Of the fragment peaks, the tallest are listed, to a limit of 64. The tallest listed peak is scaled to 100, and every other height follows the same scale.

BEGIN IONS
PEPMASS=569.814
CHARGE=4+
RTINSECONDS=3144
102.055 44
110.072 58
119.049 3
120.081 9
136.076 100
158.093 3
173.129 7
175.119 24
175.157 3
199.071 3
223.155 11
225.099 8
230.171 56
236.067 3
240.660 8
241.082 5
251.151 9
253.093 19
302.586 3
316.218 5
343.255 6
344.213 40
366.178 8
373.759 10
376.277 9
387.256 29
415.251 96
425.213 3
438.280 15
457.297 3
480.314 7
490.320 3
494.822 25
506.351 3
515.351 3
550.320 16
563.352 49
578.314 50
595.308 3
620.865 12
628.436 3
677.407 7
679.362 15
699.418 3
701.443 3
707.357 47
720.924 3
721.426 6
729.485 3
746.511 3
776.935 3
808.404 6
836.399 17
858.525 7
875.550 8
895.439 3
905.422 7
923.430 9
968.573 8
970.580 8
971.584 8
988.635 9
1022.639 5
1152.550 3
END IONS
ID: [+229.1629]-NAYEESLDHLETLK[+229.1629]R (confidence 0.99)
Mods: a TMT 6/10/11-plex tag on the N-terminus and a TMT 6/10/11-plex tag on K14; Intensity explained: 87%; Cleavages seen: 12 of 14; Protein match: Myosin-1 (Myh1, Q5SX40); Protein positions: 1493-1507; Measured neutral mass: 2275.227 Da; Order not fixed by the main ion series: T12-K14
Peak assignments: imm. E 102.055; imm. H 110.072; imm. Y 136.076; y1-NH3 158.093; y1 175.119; int HL-CO 223.155; int DH-CO 225.099; tag ion 230.171; int HL 251.151; int DH 253.093; a1 316.218; b1 344.213; int LDH 366.178; y4 2+ 373.759; a2 387.256; b2 415.251; y5 2+ 438.280; y6 2+ 494.822; y2-NH3 515.351; a3 550.320; y7 2+ 563.352; b3 578.314; y8 2+ 620.865; y3-NH3 628.436; y9 2+ 677.407; a4 679.362; int ETLK[+229.1629] 701.443; b4 707.357; y10 2+ 720.924; y4-NH3 729.485; y4 746.511; y11-NH3 2+ 776.935; a5 808.404; b5 836.399; y5-NH3 858.525; y5 875.550; a6 895.439; b6-H2O 905.422; b6 923.430; y6 988.635

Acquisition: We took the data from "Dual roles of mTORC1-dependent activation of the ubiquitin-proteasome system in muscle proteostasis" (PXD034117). The analysed material came from Mus musculus. Experimental condition: material: skeletal muscle. Proteins were subjected to digestion with trypsin. Instrument: Q Exactive HF.